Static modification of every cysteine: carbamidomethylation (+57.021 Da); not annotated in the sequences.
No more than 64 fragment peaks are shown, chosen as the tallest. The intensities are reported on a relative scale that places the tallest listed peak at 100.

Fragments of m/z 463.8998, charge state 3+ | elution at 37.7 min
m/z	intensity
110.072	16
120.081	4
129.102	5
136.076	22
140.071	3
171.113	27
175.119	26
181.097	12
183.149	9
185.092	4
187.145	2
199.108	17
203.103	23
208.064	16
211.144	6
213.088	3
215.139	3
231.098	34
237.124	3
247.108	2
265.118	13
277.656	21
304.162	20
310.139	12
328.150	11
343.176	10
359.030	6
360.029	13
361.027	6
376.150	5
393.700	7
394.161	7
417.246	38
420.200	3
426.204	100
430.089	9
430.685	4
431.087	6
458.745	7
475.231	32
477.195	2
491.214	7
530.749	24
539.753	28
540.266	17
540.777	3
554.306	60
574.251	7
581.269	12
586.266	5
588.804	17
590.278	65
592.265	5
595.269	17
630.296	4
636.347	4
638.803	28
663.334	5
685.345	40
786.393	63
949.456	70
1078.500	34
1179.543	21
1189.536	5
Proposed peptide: IPTEYTMHIER - 99%
Modifications: none | Formula: C61H96N16O19S | Monoisotopic mass: 1388.6758 Da | Protein: Thyrotropin subunit beta (TSHB, P01222) | Position in protein: 23-33
Peaks accounted for: 110.072 (imm(H)); 136.076 (imm(Y)); 171.113 (int PT-CO); 175.119 (y1); 181.097 (int PT-H2O); 183.149 (a2); 199.108 (int PT); 203.103 (int TE-CO); 211.144 (b2); 213.088 (int TE-H2O); 231.098 (int TE); 237.124 (int YT-CO); 247.108 (int YT-H2O); 265.118 (int YT); 277.656 (y4++); 304.162 (y2); 310.139 (int PTE-H2O); 328.150 (int PTE); 343.176 (y5++); 376.150 (int TEY-H2O); 393.700 (y6++); 394.161 (int TEY); 417.246 (y3); 426.204 (y10+++); 475.231 (y7++); 491.214 (int PTEY); 530.749 (y8-H2O++); 539.753 (y8++); 554.306 (y4); 581.269 (y9-H2O++); 590.278 (y9++); 592.265 (int PTEYT); 630.296 (y10-NH3++); 638.803 (y10++); 685.345 (y5); 786.393 (y6); 949.456 (y7); 1078.500 (y8); 1179.543 (y9)

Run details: Sample: Homo sapiens. The peptide ions were fragmented by HCD.